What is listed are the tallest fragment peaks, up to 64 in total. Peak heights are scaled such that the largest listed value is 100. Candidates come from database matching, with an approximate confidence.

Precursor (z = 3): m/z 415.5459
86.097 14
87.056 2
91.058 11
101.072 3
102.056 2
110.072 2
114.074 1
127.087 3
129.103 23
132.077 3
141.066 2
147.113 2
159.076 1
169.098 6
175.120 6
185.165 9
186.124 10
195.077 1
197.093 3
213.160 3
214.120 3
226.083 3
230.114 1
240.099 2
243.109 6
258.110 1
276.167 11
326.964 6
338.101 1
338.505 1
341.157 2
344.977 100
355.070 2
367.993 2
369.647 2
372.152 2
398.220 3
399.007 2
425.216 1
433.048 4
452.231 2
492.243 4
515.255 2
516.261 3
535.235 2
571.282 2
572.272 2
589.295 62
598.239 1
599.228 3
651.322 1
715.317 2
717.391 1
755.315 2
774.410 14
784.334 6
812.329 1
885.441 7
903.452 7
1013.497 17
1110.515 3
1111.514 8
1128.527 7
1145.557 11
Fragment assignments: 87.056 = immonium N; 101.072 = immonium Q; 102.056 = immonium E; 175.120 = y1; 186.124 = a2; 197.093 = b2-17; 214.120 = b2; 276.167 = y2; 372.152 = NQE internal; 452.231 = y8^2+; 492.243 = y4; 516.261 = y9^2+; 571.282 = y5-18; 572.272 = y5-17; 589.295 = y5; 717.391 = y6; 774.410 = y7; 885.441 = y8-18; 903.452 = y8; 1013.497 = y9-18; 1128.527 = y10-17; 1145.557 = y10
Possible sequences:
#1 VNQEGKPSETR: 99%
Elemental formula: C50H85N17O20; Calculated mass: 1243.6157 Da; Explained intensity: 42%; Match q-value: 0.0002; Precursor neutral mass: 1243.616 Da; Residues the ladder does not order: S8-E9

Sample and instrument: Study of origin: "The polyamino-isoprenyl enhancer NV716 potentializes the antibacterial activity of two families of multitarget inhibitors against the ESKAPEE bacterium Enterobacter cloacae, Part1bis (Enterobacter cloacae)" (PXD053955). Sample: Enterobacter cloacae. Sample conditions: strain: ATCC 23355; material: cell lysate; extract: streptavidin enrichment of click-labelled proteins. The protein sample was treated with trypsin for digestion. Measured on Q Exactive Plus. These are deconvoluted peaks, so an ion of higher charge, the precursor included, can appear at its 1+ m/z.